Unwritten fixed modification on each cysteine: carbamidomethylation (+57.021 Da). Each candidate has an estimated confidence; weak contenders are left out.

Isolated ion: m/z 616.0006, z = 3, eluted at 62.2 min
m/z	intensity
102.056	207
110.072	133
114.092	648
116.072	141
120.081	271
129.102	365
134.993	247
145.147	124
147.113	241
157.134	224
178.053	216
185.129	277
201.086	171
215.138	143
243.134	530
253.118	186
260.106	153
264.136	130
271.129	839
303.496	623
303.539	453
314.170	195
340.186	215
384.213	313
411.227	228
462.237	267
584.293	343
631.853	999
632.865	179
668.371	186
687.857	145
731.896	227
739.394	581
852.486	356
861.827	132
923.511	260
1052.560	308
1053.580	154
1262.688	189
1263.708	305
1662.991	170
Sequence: [+42.0106]-VEIAEPLEALAETYKK
How sure: 80%
Measured neutral mass: 1844.980 Da
Ions assigned: y1 (147.113), y5 (668.371), y6 (739.394), y7 (852.486), y8 (923.511), y9 (1052.560), y11 (1262.688), y11(2+) (631.853), y13(2+) (731.896), b2 (271.129), b3 (384.213), b5 (584.293), y1-H2O (129.102), y12-NH3(2+) (687.857), b2-H2O (253.118), a1 (114.092), a2 (243.134), int. IA-CO (157.134), int. IA (185.129), int. AE (201.086), int. EIA (314.170), int. EPL (340.186), int. IAEP (411.227), imm E (102.056)

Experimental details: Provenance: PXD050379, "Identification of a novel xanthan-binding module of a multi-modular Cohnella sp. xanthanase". Species sampled: Cohnella sp. Conditions of this sample: strain: 56 VKM B-36720; genome: JAZDQE000000000; material: culture supernatant (secretome); extract: in-gel tryptic digest. Proteins were cut into peptides with trypsin. The instrument was Q Exactive HF, and the fragmentation method was HCD.